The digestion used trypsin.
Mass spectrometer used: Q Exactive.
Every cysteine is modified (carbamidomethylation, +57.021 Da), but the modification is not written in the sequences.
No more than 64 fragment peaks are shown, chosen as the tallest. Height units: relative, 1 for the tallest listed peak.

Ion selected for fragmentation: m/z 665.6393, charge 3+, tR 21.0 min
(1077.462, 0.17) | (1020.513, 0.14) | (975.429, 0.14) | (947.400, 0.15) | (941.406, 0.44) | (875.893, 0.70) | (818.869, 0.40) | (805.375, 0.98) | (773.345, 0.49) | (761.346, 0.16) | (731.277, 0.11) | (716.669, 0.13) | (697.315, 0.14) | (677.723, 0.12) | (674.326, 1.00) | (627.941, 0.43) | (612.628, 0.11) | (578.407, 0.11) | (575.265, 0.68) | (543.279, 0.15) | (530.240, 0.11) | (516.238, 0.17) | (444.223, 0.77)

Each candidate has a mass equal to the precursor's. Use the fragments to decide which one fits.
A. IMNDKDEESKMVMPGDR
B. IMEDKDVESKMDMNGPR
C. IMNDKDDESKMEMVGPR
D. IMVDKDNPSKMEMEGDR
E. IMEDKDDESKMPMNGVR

(A)
Matched b and y ion counts: 10 for A, 2 for B, 5 for C, 2 for D and 2 for E.

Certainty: almost certain, 99%
Peak assignments: 444.223 y4 | 575.265 y5 | 674.326 y6 | 697.315 y12^2 | 761.346 y13^2 | 805.375 y7 | 818.869 y14^2 | 875.893 y15^2 | 941.406 y16^2 | 1020.513 y9